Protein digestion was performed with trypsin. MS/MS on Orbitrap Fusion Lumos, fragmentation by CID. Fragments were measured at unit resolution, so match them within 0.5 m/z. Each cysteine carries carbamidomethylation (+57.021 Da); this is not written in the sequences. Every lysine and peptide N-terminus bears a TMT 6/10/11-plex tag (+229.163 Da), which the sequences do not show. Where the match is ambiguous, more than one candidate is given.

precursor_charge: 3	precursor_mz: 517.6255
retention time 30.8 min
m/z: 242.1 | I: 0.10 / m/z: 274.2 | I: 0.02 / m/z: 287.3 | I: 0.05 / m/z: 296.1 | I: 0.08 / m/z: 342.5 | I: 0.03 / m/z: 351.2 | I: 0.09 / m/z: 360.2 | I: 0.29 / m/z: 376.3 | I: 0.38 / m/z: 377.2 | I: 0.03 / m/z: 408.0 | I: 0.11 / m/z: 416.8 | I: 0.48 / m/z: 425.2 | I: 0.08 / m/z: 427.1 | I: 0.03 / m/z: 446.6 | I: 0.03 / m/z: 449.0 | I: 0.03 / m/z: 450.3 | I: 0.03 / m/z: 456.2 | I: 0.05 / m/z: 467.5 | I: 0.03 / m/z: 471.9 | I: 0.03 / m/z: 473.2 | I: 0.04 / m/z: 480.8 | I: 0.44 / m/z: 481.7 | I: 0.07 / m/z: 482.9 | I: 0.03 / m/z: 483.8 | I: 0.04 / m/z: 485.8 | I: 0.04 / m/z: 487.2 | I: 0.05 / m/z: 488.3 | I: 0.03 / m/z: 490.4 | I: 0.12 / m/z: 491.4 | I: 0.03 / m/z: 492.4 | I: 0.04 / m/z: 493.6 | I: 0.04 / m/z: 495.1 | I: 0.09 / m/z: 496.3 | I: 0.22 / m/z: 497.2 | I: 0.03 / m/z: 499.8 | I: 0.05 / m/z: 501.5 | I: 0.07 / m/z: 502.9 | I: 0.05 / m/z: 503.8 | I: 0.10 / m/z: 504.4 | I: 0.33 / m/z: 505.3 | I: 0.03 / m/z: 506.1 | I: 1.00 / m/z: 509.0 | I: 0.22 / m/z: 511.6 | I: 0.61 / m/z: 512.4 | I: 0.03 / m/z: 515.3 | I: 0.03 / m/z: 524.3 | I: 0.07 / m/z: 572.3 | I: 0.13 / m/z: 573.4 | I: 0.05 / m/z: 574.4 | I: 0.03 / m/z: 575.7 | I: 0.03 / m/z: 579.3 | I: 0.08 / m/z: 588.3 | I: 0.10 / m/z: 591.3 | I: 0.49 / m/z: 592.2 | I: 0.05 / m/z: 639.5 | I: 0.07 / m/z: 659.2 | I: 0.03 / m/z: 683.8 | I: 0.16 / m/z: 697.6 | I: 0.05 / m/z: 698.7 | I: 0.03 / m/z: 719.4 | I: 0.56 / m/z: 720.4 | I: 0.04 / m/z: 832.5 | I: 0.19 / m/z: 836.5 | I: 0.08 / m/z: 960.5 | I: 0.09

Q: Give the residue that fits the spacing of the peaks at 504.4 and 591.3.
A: The residue matching the gap of 86.9 is serine (S), residue mass 87.0.

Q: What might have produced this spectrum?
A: ENVM[Oxidation]LQSQK [secure, 99%]

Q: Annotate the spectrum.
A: precursor-H2O^3 (511.6), y4 (719.4), y3 (591.3), y5^2 or b5^2 (416.8), b6^2 (480.8), y1 (376.3), y2 (504.4), y4^2 or b4^2 (360.2), y5 or b5 (832.5), b3 (572.3), y6^2 (490.4), y5-H2O^2 or b5-H2O^2 (408.0), b4-H2O^2 or y4-H2O^2 (351.2), b6 (960.5), y3^2 (296.1), b7^2 (524.3), b2-NH3 (456.2), y3 iso1 (592.2), b2 (473.2), y4 iso1 (720.4), y2 iso1 (505.3), y1 iso1 (377.2)